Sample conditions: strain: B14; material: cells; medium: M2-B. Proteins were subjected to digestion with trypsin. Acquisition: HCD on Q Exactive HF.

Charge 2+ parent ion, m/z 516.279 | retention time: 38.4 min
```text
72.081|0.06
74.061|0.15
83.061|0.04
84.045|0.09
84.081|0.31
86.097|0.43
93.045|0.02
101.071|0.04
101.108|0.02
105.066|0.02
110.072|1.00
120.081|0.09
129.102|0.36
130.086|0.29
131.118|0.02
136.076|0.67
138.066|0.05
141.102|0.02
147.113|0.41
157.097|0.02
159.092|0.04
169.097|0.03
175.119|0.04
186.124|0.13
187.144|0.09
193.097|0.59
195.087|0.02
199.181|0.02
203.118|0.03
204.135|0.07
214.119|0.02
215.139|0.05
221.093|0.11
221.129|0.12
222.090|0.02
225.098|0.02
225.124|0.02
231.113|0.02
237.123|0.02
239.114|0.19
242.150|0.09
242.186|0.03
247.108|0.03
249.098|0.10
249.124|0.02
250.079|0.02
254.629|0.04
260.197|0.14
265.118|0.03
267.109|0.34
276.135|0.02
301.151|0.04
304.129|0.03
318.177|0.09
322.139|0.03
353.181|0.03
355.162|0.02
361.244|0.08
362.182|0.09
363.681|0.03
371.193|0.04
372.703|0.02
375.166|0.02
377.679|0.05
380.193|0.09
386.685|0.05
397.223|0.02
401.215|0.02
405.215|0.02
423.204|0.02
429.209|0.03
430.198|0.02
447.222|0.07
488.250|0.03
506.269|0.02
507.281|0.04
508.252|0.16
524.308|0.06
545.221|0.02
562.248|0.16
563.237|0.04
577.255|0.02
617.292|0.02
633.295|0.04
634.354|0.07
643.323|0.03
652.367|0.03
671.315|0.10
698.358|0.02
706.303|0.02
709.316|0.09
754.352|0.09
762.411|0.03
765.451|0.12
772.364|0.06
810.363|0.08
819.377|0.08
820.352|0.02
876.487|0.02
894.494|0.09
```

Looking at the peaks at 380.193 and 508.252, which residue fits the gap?
The gap equals 128.059 and corresponds to glutamine (Q), which has a residue mass of 128.059.

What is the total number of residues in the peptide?
Residues: 8.

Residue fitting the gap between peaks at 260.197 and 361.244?
It works out to 101.047, which fits threonine (T) (residue mass 101.048).

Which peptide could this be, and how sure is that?
HEIQYTLK
Certainty: very high, 99%

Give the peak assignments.
147.113,y1
260.197,y2
361.244,y3
524.308,y4
652.367,y5
765.451,y6
894.494,y7
267.109,b2
380.193,b3
508.252,b4
254.629,b4++
671.315,b5
772.364,b6
386.685,b6++
129.102,y1-H2O
130.086,y1-NH3
242.186,y2-H2O
634.354,y5-H2O
318.177,y5-NH3++
876.487,y7-H2O
249.098,b2-H2O
362.182,b3-H2O
754.352,b6-H2O
377.679,b6-H2O++
239.114,a2
643.323,a5
187.144,int(TL-CO)
215.139,int(TL)
237.123,int(YT-CO)
242.150,int(IQ)
247.108,int(YT-H2O)
265.118,int(YT)
353.181,int(EIQ-H2O)
371.193,int(EIQ)
405.215,int(IQY)
74.061,imm T
84.045,imm E-H2O
84.081,imm K-NH3
86.097,imm L/I
101.071,imm Q
101.108,imm K
110.072,imm H
136.076,imm Y
Probably mixed in: GYTFDENGK (2+, m/z 515.73): y2 204.135, b2 221.093, b3 322.139, y4 447.222, y5 562.248, y6 709.316, y7 810.363